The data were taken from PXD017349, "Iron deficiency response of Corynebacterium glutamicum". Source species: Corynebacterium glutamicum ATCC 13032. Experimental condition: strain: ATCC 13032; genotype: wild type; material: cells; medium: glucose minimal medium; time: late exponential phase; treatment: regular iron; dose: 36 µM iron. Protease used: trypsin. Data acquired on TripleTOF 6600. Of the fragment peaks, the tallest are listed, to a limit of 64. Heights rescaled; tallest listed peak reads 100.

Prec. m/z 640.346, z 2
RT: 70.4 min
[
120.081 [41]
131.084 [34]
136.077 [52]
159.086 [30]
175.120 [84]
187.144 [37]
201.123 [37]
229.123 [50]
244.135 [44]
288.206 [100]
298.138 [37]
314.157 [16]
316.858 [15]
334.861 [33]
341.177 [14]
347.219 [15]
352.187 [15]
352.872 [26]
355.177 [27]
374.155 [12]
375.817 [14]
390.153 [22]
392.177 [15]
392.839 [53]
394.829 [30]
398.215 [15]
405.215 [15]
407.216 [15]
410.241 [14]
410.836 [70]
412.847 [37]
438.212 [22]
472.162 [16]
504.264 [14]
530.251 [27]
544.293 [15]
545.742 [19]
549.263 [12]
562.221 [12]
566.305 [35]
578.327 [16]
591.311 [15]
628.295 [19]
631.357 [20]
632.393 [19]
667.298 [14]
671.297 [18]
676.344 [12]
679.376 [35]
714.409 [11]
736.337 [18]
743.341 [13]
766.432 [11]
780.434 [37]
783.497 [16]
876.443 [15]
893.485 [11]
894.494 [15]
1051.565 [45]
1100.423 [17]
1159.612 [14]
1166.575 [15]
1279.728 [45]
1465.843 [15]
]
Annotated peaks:
175.120 y1
288.206 y2
566.305 y4
679.376 y5
780.434 y6
1051.565 y9
229.123 b2
714.409 b7
549.263 y4-17
298.138 b3-18
201.123 a2
631.357 prec-18(2+)
136.077 immonium Y
First choice: LDSALTIYDLR 0.99
Mods: none
Formula: C57H94N14O19
Calculated mass: 1278.6820 Da
Intensity explained: 34%
Bonds covered: 6 of 10
Protein: L-lactate dehydrogenase (FMN-dependent) and related alpha-hydroxy acid dehydrogenases (Cgl2918, Q8NLM3)
Location: 15-25